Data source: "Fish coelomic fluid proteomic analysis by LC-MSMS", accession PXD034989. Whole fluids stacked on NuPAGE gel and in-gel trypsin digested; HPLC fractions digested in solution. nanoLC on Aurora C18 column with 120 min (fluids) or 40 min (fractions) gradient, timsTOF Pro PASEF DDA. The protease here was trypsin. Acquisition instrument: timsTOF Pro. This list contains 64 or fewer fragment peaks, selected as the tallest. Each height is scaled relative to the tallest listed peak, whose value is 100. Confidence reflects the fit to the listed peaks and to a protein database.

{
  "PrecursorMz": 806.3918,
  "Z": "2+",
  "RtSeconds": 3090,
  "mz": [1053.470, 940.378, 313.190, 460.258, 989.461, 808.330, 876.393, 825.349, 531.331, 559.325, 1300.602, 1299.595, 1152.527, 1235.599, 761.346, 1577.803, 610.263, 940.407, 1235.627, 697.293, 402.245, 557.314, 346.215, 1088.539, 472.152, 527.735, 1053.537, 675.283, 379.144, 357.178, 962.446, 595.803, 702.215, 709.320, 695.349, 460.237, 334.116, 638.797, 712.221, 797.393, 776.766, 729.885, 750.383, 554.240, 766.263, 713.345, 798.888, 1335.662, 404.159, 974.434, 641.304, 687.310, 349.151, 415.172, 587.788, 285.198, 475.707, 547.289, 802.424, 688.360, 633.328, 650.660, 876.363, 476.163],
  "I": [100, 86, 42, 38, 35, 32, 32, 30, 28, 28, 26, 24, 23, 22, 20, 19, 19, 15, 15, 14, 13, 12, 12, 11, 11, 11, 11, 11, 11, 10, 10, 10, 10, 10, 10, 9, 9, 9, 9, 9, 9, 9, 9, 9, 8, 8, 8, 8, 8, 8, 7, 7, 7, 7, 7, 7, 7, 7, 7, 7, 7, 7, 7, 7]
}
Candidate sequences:
1) NVVFVIDQSGSM[Oxidation]SGR 0.99
Mods: oxidation on M12 | Error: -2.0 ppm
Assigned peaks: 610.263 = y6, 697.293 = y7, 349.151 = y7^2+, 825.349 = y8, 940.378 = y9, 1053.470 = y10, 1152.527 = y11, 1299.595 = y12, 313.190 = b3, 460.258 = b4, 559.325 = b5, 808.330 = y8-NH3, 989.461 = y10-CH4SO, 1088.539 = y11-CH4SO, 1235.599 = y12-CH4SO, 641.304 = y12-H2O^2+, 531.331 = a5, 797.393 = precursor-H2O^2+, 346.215 = int. VVF, 357.178 = int. IDQ, 1300.602 = y12 iso1